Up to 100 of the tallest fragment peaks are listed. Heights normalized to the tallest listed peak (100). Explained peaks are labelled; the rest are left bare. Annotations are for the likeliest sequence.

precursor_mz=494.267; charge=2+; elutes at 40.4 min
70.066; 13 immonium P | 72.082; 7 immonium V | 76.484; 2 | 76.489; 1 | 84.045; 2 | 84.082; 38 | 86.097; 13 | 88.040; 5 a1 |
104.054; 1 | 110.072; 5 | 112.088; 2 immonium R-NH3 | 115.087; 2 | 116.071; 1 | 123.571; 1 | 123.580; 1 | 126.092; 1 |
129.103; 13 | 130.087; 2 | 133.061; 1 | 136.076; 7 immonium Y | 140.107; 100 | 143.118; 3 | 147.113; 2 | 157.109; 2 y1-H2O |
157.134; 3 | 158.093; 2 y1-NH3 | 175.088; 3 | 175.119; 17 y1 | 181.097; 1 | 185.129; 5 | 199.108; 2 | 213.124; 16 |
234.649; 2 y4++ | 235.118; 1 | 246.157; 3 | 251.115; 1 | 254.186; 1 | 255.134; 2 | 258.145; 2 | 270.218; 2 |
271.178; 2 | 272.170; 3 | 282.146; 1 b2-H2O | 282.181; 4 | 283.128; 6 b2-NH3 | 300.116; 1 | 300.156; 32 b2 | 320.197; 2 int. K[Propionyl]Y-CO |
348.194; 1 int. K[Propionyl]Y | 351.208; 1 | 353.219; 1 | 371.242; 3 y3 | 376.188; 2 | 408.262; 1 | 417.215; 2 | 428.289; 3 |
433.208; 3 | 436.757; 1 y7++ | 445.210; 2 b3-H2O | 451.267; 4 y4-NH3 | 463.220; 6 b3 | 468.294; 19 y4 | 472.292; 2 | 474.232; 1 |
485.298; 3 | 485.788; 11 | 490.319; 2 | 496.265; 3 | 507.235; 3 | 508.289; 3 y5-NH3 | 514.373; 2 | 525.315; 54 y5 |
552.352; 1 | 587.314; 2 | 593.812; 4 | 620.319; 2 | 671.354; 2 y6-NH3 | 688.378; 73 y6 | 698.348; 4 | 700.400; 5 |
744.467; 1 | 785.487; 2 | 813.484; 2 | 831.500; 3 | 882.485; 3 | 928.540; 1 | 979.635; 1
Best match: DK[Propionyl]YGPPVR
ID confidence: 90%
Modified residues: propionylation on K2; Chemical formula: C45H70N12O13; Matched intensity: 46%; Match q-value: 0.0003; Species: Homo sapiens; Observed mass: 986.519 Da; Residues whose order the peaks leave open: P6-V7

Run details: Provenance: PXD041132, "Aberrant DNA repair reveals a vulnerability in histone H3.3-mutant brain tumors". The sample derives from Homo sapiens. The sample: strain: U2OS; material: cells (histone gel bands from total extract). Proteolysis: trypsin. How were the spectra acquired? On Q Exactive HF, using HCD.